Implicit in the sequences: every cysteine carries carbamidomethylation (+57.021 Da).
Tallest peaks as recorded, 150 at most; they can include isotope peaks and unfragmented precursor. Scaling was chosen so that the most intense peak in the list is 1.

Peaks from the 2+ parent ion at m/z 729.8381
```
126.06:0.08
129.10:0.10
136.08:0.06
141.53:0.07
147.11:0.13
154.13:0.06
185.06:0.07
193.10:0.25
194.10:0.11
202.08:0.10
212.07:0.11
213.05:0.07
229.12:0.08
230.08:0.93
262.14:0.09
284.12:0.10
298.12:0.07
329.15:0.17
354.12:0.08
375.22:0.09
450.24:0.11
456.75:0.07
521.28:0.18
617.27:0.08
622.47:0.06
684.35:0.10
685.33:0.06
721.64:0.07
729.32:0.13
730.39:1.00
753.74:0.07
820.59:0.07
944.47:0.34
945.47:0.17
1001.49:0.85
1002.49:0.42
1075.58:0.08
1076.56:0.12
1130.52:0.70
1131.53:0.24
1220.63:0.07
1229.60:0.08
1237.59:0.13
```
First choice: DNVEGPYYAFAGR
Est. probability: 0.99
Competing matches: n/a
Monoisotopic mass: 1457.6575 Da
Explained intensity: 60%
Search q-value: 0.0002
Source protein: Carboxypeptidase (AO090103000026, Q2TZ11)
Position in protein: 342-354
Protein's organism: Aspergillus oryzae
Measured neutral mass: 1457.662 Da
Order not fixed by the main ion series: D1-N2, P6-Y7, F10-R13
Matched peaks:
- y4, 450.24
- y5 +A, 521.28
- y6 +Y, 684.35
- y8 +PY, 944.47
- y9 +G, 1001.49
- y10 +E, 1130.52
- y11 +V, 1229.60
- b2 +DN, 230.08
- b3 +V, 329.15
- b2-H2O, 212.07
- b2-NH3, 213.05
- a2, 202.08
- int(VE), 229.12
- int(EGP), 284.12
- Y immonium, 136.08
- y8+i, 945.47
- y9+i, 1002.49
- y10+i, 1131.53

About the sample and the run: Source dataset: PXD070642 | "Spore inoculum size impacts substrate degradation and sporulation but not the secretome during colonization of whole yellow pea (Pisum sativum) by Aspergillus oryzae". Species listed for the study: Lathyrus oleraceus and Aspergillus oryzae RIB40. enzyme=trypsin. Acquisition instrument: Orbitrap Exploris 480.